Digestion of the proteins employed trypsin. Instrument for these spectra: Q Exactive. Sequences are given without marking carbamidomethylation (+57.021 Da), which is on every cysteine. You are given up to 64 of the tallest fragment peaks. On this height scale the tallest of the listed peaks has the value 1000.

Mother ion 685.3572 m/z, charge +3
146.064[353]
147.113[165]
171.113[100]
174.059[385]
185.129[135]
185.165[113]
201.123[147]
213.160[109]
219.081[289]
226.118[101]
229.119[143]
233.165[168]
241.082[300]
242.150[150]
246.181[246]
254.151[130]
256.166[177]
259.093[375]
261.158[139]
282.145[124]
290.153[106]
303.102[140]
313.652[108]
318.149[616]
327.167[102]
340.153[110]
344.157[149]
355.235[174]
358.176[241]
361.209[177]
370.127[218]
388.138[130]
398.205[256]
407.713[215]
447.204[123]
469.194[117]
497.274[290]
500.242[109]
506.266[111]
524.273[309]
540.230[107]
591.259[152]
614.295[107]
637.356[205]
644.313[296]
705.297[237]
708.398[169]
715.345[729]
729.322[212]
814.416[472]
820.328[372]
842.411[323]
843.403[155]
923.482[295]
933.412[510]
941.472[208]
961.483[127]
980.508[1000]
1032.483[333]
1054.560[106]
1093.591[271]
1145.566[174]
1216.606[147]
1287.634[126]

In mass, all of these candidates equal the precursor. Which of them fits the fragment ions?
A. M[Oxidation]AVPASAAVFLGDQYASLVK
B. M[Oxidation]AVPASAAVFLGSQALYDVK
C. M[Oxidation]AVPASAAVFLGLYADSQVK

M[Oxidation]AVPASAAVFLGSQALYDVK (B). Match counts for b and y ions: 11 for A, 15 for B and 11 for C.

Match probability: 99%
Annotated peaks: 147.113 is y1; 219.081 is b2; 242.150 is int. AAV; 246.181 is y2; 254.151 is b3-64; 290.153 is a3; 318.149 is b3; 327.167 is int. PASA; 344.157 is int. GSQA; 361.209 is y3; 398.205 is int. PASAA; 497.274 is int. PASAAV; 506.266 is y4-18; 524.273 is y4; 637.356 is y5; 644.313 is b7; 708.398 is y6; 715.345 is b8; 814.416 is b9; 923.482 is y8; 961.483 is b10; 980.508 is y9; 1093.591 is y10